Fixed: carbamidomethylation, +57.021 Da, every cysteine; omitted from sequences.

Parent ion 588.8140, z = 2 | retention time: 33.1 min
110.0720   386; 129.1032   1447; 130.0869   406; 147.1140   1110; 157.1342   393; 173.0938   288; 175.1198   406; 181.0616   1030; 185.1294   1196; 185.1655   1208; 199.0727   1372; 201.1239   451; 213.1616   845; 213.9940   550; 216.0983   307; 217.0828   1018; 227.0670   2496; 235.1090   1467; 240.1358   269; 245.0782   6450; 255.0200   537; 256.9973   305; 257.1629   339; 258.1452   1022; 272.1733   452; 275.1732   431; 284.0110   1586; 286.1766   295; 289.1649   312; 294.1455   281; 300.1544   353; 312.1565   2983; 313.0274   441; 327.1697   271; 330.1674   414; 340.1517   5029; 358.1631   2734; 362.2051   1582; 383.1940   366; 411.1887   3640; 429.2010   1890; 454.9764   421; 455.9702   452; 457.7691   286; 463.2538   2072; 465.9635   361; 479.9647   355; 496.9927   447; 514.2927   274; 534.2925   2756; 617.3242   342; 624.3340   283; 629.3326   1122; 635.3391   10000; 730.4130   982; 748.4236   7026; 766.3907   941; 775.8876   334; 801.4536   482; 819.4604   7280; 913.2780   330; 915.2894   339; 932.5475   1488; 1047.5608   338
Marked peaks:
ion	m/z
y1	147.1140
y2	275.1732
y3	362.2051
y4	463.2538
y5	534.2925
y6	635.3391
y7	748.4236
y8	819.4604
y9	932.5475
b2	245.0782
b3	358.1631
b4	429.2010
y1-H2O	129.1032
y1-NH3	130.0869
y2-H2O	257.1629
y2-NH3	258.1452
y6-H2O	617.3242
y7-H2O	730.4130
y8-H2O	801.4536
y9-H2O^2	457.7691
b2-H2O	227.0670
b3-H2O	340.1517
b4-H2O	411.1887
a2	217.0828
a3	330.1674
int(IA-CO)	157.1342
int(TA)	173.0938
int(IA)	185.1294
int(SQ)	216.0983
int(ALT)	286.1766
int(DIA)	300.1544
Proposed peptide: EDIALTATSQK
ID confidence: 0.99
Formula: C49H85N13O20
Theoretical neutral mass: 1175.6034 Da
Error: +8.5 ppm
Matched intensity: 75%
Protein match: Gamma-parvin (PARVG, Q9HBI0)
Protein's organism: Homo sapiens
Measured neutral mass: 1175.613 Da
Residues whose order the peaks leave open: E1-D2

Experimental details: Sample: Homo sapiens. Peptides were fragmented with HCD.